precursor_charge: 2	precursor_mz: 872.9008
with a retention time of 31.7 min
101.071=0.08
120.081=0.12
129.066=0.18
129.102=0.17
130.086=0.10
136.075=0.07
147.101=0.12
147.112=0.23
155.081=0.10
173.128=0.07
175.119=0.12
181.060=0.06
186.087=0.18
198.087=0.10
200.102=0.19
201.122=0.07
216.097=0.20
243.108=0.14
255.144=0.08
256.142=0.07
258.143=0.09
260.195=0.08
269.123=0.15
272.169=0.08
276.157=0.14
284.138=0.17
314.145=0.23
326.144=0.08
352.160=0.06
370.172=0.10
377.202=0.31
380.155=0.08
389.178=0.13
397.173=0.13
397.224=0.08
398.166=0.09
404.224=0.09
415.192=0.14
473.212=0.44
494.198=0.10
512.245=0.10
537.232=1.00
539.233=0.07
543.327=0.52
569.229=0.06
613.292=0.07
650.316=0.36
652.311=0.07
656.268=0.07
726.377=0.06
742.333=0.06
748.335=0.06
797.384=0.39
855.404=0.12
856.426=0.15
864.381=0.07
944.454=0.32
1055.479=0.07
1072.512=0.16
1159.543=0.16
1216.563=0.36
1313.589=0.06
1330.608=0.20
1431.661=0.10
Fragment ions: 101.071 (a2+); 120.081 (imm F); 129.066 (b2+); 129.102 (y1-H2O+); 130.086 (y1-NH3+); 147.112 (y1+); 186.087 (internal-AN); 198.087 (internal-NT-H2O); 200.102 (b3+); 216.097 (internal-NT); 243.108 (internal-GAN); 258.143 (y2-H2O+); 276.157 (y2+); 314.145 (b4+); 377.202 (y3+); 398.166 (b5-NH3+); 415.192 (b5+); 537.232 (y4+); 569.229 (b7-NH3+); 650.316 (y5+); 656.268 (b8-NH3+); 797.384 (y6+); 864.381 (precursor-NH3++); 944.454 (y7+); 1055.479 (y8-NH3+); 1072.512 (y8+); 1159.543 (y9+); 1216.563 (y10+); 1313.589 (y11-NH3+); 1330.608 (y11+); 1431.661 (y12+)
Best hit: AGANTNGSQFFIC[Carbamidomethyl]TEK [0.99]
Molecular formula: C74H113N21O26S; Monoisotopic mass: 1743.7886 Da; Error: -0.9 ppm; Share of listed intensity explained: 62%; Bonds covered: 14 of 15; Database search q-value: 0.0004; Protein match: Peptidyl-prolyl cis-trans isomerase CYP19-1 (CYP19-1, Q38900); Protein positions: 111-126; Species: Arabidopsis thaliana; Measured neutral mass: 1743.787 Da

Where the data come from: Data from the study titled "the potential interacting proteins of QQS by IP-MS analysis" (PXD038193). Organism of origin: Arabidopsis thaliana. The sample: material: anthers; time: flower stage 12-15; genotype: QQS overexpression (35S:QQS-GFP); extract: anti-GFP immunoprecipitation. enzyme=trypsin. The fragmentation method was HCD, and the measurements were made on LTQ.